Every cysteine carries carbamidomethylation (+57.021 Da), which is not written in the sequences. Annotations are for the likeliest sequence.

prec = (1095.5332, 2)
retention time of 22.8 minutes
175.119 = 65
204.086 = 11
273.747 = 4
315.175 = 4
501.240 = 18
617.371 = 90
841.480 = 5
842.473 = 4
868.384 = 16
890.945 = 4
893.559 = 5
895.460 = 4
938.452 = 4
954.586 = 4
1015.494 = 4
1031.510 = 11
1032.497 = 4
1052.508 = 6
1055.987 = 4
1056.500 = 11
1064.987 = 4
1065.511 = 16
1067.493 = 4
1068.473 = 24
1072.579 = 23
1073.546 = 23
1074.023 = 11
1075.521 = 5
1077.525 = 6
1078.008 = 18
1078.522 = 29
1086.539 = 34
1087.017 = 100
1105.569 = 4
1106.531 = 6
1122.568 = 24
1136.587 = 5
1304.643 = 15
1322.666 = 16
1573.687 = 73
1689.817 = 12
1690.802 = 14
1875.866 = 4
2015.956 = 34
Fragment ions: [(175.119, "y1"), (617.371, "y5"), (895.460, "y7"), (1122.568, "y10"), (1322.666, "y12"), (1689.817, "y15"), (1875.866, "y17"), (938.452, "y17++"), (315.175, "b3"), (501.240, "b5"), (868.384, "b8"), (1068.473, "b10"), (1573.687, "b15"), (2015.956, "b19"), (1105.569, "y10-NH3"), (1304.643, "y12-H2O"), (1086.539, "precursor-H2O++"), (1087.017, "precursor-NH3++")]
Likeliest peptide: GTRGEHTEAEGGIYDISNKR (confidence 90%)
PTMs: none; Elemental formula: C90H144N30O34; Matched intensity: 69%; Bond coverage: 7 of 19; Measured neutral mass: 2189.052 Da

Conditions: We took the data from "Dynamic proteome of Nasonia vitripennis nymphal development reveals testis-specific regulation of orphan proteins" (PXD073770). The material is from Nasonia vitripennis. Digestion enzyme: trypsin. Instrument: Q Exactive HF.